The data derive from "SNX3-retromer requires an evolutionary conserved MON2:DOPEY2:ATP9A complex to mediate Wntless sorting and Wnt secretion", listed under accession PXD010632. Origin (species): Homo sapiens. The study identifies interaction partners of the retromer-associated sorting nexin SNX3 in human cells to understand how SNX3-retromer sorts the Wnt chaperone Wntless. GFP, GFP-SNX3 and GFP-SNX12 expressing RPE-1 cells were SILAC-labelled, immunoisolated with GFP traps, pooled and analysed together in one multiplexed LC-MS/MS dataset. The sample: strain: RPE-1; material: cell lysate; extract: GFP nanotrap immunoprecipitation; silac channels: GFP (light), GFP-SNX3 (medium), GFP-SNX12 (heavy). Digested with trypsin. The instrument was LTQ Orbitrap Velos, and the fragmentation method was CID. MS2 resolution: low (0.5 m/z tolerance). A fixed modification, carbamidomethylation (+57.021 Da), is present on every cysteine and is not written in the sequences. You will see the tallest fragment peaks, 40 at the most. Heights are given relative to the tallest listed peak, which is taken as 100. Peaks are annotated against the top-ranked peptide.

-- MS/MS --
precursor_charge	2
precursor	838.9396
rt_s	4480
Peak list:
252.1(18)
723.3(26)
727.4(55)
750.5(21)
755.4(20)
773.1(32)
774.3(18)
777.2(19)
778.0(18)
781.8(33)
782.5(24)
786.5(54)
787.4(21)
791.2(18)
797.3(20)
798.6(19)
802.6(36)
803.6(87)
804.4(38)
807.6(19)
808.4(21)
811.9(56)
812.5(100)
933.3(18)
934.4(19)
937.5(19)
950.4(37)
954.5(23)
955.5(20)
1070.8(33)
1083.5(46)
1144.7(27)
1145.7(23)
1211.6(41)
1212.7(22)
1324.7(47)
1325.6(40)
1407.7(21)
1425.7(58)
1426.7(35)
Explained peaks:
727.4	y6
954.5	y8 +QV
1083.5	y9 +E
1211.6	y10 +Q
1324.7	y11 +L
1425.7	y12 +T
781.8	y13++ +H
252.1	b2 +NH
723.3	b6
950.4	b8 +QV
808.4	y7-H2O
937.5	y8-NH3
1407.7	y12-H2O
933.3	b8-NH3
1212.7	y10 isotope
1325.6	y11 isotope
1426.7	y12 isotope
ID: NHTLQEQVTQLTEK(+8.01) [very strong]
Mods: a heavy SILAC label on K14
Formula: C64[13C]6H117N19[15N]2O26
Bond coverage: 7 of 13
Source protein: Early endosome antigen 1 (EEA1, Q15075)
Taxon: Homo sapiens
Order not shown by the fragments: Q7-V8, T9-K14